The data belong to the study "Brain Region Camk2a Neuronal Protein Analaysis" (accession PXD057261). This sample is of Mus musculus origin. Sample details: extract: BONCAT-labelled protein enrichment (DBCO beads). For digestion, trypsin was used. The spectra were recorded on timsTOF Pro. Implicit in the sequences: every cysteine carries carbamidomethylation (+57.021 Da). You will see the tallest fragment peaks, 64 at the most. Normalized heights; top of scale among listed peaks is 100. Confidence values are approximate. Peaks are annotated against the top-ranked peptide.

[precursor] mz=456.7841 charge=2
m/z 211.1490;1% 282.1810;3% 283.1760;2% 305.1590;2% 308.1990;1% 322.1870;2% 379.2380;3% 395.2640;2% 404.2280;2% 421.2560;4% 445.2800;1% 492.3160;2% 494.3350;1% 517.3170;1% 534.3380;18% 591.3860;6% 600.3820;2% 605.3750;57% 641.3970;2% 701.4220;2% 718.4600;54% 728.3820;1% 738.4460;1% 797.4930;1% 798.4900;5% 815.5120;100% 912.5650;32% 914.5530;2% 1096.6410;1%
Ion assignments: 322.19 [y2], 421.26 [y3], 534.34 [y4], 605.38 [y5], 718.46 [y6], 815.51 [y7], 308.20 [b3], 379.24 [b4], 492.32 [b5], 591.39 [b6], 738.45 [b7], 305.16 [y2-NH3], 404.23 [y3-NH3], 517.32 [y4-NH3], 798.49 [y7-NH3], 912.57 [precursor], 282.18 [int PLA], 395.26 [int PLAL], 494.34 [int PLALV], 641.40 [int PLALVF]
Best hit: PPLALVFR 99%
Mods: none
Mass error: -6.2 ppm
Cleavages seen: 7 of 7
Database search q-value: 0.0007
Precursor neutral mass: 911.554 Da
Order not shown by the fragments: none